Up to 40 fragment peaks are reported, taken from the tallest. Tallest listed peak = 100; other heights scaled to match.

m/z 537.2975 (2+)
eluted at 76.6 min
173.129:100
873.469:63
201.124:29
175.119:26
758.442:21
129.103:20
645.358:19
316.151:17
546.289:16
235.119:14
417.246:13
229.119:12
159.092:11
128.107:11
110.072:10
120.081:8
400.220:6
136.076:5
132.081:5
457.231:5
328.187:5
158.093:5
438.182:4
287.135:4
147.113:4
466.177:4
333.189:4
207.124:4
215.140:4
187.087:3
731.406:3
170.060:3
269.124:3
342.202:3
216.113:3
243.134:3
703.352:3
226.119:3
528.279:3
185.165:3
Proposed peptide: TVDLVELER, 0.99
Formula: C46H80N12O17 | Precursor error: +3.7 ppm | Intensity explained: 73% | Cleavages seen: 6 of 8 | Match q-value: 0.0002 | Precursor neutral mass: 1072.580 Da | Order not shown by the fragments: T1-V2, L7-E8
Assigned peaks:
a2	173.13
y7	873.47
b2	201.12
y1	175.12
y6	758.44
y5	645.36
b3	316.15
y4	546.29
y3	417.25
internal DL	229.12
y3-NH3	400.22
internal DLVE	457.23
internal VDL	328.19
y1-NH3	158.09
y2-NH3	287.14
internal EL-CO	215.14
internal LVE	342.20
internal EL	243.13
y4-H2O	528.28

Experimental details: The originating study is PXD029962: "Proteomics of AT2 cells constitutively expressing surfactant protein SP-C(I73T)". Species of origin: Mus musculus. The sample: strain: C57BL/6J; material: isolated lung alveolar type 2 cells; genotype: wild type (WT/CreERT). Cleavage enzyme: trypsin. Acquired on Q Exactive HF with HCD.